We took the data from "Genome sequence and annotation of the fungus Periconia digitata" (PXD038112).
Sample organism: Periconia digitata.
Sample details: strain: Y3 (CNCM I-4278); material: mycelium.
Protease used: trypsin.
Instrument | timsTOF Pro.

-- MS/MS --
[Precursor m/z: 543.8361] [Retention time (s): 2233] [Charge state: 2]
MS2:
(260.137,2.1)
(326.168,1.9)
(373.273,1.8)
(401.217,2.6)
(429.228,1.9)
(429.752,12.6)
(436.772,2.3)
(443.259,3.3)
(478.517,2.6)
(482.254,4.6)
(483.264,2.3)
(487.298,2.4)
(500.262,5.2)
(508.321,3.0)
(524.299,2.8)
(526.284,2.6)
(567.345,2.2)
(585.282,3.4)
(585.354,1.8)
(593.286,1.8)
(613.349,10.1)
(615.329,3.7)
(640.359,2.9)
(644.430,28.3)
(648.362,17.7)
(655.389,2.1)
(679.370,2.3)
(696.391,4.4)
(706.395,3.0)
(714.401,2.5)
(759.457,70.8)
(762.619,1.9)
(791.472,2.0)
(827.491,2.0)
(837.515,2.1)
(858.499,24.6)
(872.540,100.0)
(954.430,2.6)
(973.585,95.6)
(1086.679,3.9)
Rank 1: ITLDVATLLK - 0.99
Mods: none
Molecular formula: C50H91N11O15
Calculated monoisotopic mass: 1085.6696 Da
Precursor mass error: -11.0 ppm
Share of listed intensity explained: 73%
Bonds covered: 7 of 9
Assignments:
* 373.27 = y3
* 436.77 = y8²⁺
* 487.30 = y9²⁺
* 524.30 = b5-H2O
* 585.35 = a6
* 613.35 = b6
* 644.43 = y6
* 696.39 = b7-H2O
* 714.40 = b7
* 759.46 = y7
* 827.49 = b8
* 872.54 = y8
* 973.59 = y9